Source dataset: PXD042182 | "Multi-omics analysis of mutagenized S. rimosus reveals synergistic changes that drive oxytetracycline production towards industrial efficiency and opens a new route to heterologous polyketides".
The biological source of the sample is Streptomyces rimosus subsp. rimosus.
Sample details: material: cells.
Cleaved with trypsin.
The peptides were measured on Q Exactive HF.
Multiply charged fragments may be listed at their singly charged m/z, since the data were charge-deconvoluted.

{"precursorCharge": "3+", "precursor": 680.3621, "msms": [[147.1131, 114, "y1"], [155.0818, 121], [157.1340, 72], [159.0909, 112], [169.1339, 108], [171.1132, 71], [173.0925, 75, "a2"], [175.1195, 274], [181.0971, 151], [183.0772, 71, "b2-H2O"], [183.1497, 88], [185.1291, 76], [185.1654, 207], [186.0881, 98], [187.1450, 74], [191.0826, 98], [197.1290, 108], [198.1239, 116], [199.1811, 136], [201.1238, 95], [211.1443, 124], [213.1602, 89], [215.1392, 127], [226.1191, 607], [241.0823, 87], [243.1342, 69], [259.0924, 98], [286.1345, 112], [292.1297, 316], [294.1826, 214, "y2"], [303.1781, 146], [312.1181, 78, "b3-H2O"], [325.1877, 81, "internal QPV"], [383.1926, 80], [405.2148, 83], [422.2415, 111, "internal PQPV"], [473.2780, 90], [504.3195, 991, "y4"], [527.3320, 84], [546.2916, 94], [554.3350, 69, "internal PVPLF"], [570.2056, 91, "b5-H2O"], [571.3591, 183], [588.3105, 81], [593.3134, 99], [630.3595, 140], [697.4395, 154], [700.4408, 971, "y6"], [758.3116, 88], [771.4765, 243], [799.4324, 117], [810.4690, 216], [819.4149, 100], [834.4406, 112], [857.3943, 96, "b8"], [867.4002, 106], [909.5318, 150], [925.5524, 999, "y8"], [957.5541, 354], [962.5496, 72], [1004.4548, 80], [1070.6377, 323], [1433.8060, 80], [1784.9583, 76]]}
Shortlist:
1. EAEEELGVSGLPQPVPLFK | very likely
Mods: none | Elemental formula: C93H147N21O30 | Theoretical neutral mass: 2038.0623 Da | Mass error: +1.1 ppm | Source protein: Nudix hydrolase YfcD (yfcD, A0ABY3ZB22) | Protein's organism: Streptomyces rimosus | Measured neutral mass: 2038.064 Da | Order not shown by the fragments: E1-V8, S9-L11, P12-Q13, P14-V15, P16-L17